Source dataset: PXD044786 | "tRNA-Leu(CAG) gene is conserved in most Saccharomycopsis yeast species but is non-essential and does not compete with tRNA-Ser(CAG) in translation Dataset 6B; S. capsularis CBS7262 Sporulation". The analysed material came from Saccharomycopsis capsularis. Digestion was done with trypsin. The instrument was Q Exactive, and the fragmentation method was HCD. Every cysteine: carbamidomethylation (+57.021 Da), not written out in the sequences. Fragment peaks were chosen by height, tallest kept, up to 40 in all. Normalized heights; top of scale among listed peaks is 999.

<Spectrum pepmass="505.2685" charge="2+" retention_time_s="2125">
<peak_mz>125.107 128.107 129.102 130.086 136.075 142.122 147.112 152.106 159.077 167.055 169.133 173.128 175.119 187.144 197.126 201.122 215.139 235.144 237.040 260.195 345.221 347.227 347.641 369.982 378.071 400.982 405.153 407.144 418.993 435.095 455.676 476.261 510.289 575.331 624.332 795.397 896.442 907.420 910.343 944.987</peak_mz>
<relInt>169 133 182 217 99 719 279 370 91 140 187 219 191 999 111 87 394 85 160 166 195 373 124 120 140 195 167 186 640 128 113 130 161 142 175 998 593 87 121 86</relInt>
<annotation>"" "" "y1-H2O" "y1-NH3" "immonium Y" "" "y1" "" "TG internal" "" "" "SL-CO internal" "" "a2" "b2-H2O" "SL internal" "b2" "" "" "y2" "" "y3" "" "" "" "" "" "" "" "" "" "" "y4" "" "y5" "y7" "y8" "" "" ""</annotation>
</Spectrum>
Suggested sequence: LTGNNYSLK
Estimated probability: 99%
Next best: none found
Molecular formula: C44H72N12O15
Intensity explained: 52%
Cleavages seen: 7 of 8
Observed mass: 1008.522 Da